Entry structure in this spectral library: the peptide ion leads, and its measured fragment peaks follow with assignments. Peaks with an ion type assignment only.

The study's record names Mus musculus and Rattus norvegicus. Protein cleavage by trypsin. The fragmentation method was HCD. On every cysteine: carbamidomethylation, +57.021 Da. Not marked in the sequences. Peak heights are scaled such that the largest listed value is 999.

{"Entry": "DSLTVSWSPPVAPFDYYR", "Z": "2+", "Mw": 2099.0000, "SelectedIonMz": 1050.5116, "mz": [120.081,136.076,159.092,173.129,175.121,197.129,201.124,203.067,298.143,316.153,365.219,399.190,417.199,498.257,501.247,585.291,612.808,858.397,860.396,931.439,1127.549,1206.599,1207.588,1224.608,1311.640,1584.759], "intensity": [77,100,87,67,98,59,69,42,123,49,42,398,122,100,251,42,165,74,268,144,140,48,62,999,411,144], "assignment": ["immonium F","immonium Y","immonium W","int(SL-CO)","y1","int(PV)","int(SL)","b2","b3-H2O","b3","int(PPVA)","b4-H2O","b4","b5-H2O","y3","b6-H2O","y10²⁺","b8-H2O","y6","y7","y9","y10-H2O","y10-NH3","y10","y11","y13"]}
Probability: 0.99

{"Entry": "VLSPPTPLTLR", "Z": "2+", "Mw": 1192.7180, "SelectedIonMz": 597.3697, "mz": [157.098,175.120,185.093,185.166,199.109,201.124,213.161,300.195,399.249,447.776,599.391,700.436,797.489,894.546,981.573], "intensity": [375,176,255,448,94,97,333,140,196,998,409,134,999,455,368], "assignment": ["int(SP-CO)","y1","int(SP)","a2","int(PT)","int(LS)","b2","b3","y7²⁺","y8²⁺","y5","y6","y7","y8","y9"]}
Probability: 0.99

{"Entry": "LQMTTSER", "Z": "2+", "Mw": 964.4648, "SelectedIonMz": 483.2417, "mz": [101.072,158.093,175.121,225.124,242.151,391.196,417.694,492.244,593.291,706.320,707.312,724.331,835.362,852.390], "intensity": [32,35,199,165,288,81,130,132,326,81,43,999,182,93], "assignment": ["immonium Q","y1-NH3","y1","b2-NH3","b2","y3","y7-H2O²⁺","y4","y5","y6-H2O","y6-NH3","y6","y7-NH3","y7"]}
Probability: 0.99

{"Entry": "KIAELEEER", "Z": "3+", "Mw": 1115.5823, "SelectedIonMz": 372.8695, "mz": [102.056,158.093,175.120,287.136,304.161,313.225,414.271,415.193,433.206,442.269,544.236,562.249], "intensity": [371,153,999,97,397,86,101,88,416,215,281,264], "assignment": ["immonium E","y1-NH3","y1","y2-NH3","y2","b3","a4","y3-H2O","y3","b4","y4-H2O","y4"]}
Probability: 0.99